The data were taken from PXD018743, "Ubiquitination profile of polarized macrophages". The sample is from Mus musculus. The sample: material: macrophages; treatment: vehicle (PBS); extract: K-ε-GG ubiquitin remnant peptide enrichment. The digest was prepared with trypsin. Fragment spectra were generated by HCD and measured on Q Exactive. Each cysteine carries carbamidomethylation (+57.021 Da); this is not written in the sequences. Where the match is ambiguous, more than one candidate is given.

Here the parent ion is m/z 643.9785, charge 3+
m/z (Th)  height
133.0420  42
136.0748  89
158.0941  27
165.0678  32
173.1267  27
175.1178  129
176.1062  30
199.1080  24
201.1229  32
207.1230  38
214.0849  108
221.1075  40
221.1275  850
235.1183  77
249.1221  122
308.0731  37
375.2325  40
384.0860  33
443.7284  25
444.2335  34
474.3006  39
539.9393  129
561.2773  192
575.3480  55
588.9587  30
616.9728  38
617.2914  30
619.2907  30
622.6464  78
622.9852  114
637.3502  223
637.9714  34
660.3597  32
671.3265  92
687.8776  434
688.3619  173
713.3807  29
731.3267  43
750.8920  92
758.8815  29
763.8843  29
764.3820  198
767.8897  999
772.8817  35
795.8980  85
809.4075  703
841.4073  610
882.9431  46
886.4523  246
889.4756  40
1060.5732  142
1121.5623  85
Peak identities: 767.89 = y13 2+, 221.13 = a2, 809.41 = y14-CH4SO 2+, 841.41 = y14 2+, 687.88 = y12 2+, 637.35 = y11 2+, 561.28 = y14 3+, 1060.57 = y9, 175.12 = y1, 249.12 = b2, 622.99 = parent-CH4SO 3+ 13C, 622.65 = parent-CH4SO 3+, 575.35 = y5, 133.04 = immonium C(cam), 889.48 = y7-NH3, 375.23 = y3, 474.30 = y4, 308.07 = internal-M[Oxidation]C, 637.97 = parent-H2O 3+, 201.12 = internal-TV, 758.88 = y13-H2O 2+, 158.09 = y1-NH3, 173.13 = internal-TV-CO
Leading candidate: TFM[Oxidation]CTGRPGW[Dioxidation]LTVSLR (confidence 0.85)
Elemental formula: C83H132N24O25S2
Theoretical neutral mass: 1928.9237 Da
Share of listed intensity explained: 72%
Bonds covered: 9 of 15
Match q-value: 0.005
Source protein: Delta(24)-sterol reductase (Dhcr24, Q8VCH6)
Taxon: Mus musculus
Observed mass: 1928.914 Da